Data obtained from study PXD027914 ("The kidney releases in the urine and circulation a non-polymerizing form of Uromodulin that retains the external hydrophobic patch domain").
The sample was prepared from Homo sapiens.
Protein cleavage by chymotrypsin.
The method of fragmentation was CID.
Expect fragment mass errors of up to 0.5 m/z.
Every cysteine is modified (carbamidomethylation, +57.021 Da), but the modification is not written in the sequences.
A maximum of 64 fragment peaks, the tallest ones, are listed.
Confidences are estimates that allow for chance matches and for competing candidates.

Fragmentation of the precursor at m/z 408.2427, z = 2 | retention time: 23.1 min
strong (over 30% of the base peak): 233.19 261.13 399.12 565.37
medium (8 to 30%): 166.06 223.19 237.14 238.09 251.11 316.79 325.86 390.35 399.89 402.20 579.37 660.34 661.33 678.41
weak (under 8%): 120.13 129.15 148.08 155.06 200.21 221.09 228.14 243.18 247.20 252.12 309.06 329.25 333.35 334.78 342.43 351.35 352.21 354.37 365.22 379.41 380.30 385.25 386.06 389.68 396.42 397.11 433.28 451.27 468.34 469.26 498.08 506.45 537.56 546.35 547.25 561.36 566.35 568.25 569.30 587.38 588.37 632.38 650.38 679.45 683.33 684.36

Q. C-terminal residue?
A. That is phenylalanine (F).

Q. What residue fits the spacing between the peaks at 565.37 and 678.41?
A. The step is 113.04; leucine or isoleucine (L/I) has residue mass 113.08 and matches it.

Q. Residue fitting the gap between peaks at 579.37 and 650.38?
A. The gap amounts to 71.01; the matching residue is alanine (A) at residue mass 71.04.

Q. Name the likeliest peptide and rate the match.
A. HLTVKAF (confidence 0.99)

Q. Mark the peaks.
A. prec-18^2+ at 399.12, y(5) at 565.37, b(2) at 251.11, b(6)^2+ at 325.86, y(2) at 237.14, b(5) at 579.37, y(6)-18 at 660.34, a(2) at 223.19, y(1) at 166.06, y(6) at 678.41, y(5) 13C at 566.35, b(4) at 451.27, y(3) at 365.22, b(3) at 352.21, b(4)-18 at 433.28, b(6)-18 at 632.38, b(6) at 650.38, y(1)-18 at 148.08, imm(F) at 120.13, y(6) 13C at 679.45, b(5)-18 at 561.36

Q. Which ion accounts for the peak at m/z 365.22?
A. The ion at m/z 365.22 is y(3), corresponding to the last 3 residues (KAF), charge 1+.

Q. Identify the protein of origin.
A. Protocadherin Fat 4 (FAT4, Q6V0I7), residues 3265 to 3271.